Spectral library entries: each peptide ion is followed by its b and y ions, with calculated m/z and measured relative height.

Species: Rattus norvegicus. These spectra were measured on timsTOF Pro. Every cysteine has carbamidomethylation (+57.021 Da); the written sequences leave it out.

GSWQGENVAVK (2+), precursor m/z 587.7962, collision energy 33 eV
317.218 ... 100 y3
659.372 ... 56 y6
716.394 ... 73 y7
844.452 ... 62 y8
929.411 ... 29 b9
1028.480 ... 82 b10
1030.532 ... 62 y9
1117.564 ... 27 y10

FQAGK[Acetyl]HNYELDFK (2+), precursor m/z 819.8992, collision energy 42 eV
276.134 ... 29 b2
294.181 ... 58 y2
347.171 ... 30 b3
409.208 ... 49 y3
522.292 ... 40 y4
574.298 ... 100 b5
651.335 ... 22 y5
711.357 ... 30 b6
814.398 ... 37 y6
928.441 ... 25 y7
988.464 ... 22 b8
1065.500 ... 4 y8
1117.506 ... 38 b9
1230.590 ... 30 b10
1235.605 ... 55 y9
1292.627 ... 10 y10
1345.617 ... 26 b11
1363.664 ... 19 y11

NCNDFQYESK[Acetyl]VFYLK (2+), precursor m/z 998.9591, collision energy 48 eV
260.197 ... 36 y2
275.081 ... 62 b2
389.124 ... 35 b3
423.260 ... 77 y3
504.151 ... 100 b4
570.329 ... 61 y4
651.219 ... 24 b5
669.397 ... 56 y5
779.278 ... 31 b6
839.503 ... 69 y6
926.535 ... 62 y7
942.341 ... 27 b7
1055.577 ... 27 y8
1071.384 ... 12 b8
1218.641 ... 32 y9
1346.699 ... 13 y10
1427.590 ... 46 b11

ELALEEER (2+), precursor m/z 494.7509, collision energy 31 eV
243.134 ... 75 b2
304.162 ... 88 y2
562.247 ... 56 y4
675.331 ... 85 y5
746.368 ... 100 y6
859.452 ... 36 y7

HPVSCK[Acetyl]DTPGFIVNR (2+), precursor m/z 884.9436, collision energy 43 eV
235.119 ... 81 b2
289.162 ... 52 y2
334.187 ... 71 b3
388.230 ... 67 y3
421.219 ... 25 b4
501.314 ... 24 y4
581.250 ... 39 b5
648.383 ... 43 y5
705.404 ... 46 y6
751.356 ... 38 b6
802.457 ... 100 y7
866.383 ... 79 b7
903.505 ... 68 y8
967.430 ... 20 b8
1018.532 ... 86 y9
1121.504 ... 10 b10
1188.637 ... 24 y10
1268.573 ... 25 b11
1348.668 ... 11 y11
1381.657 ... 22 b12
1435.700 ... 9 y12
1480.725 ... 17 b13
1534.768 ... 22 y13
1631.821 ... 25 y14

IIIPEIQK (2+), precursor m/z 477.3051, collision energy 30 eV
227.175 ... 16 b2
275.171 ... 16 y2
388.255 ... 21 y3
517.298 ... 17 y4
614.351 ... 100 y5
727.435 ... 40 y6
840.519 ... 10 y7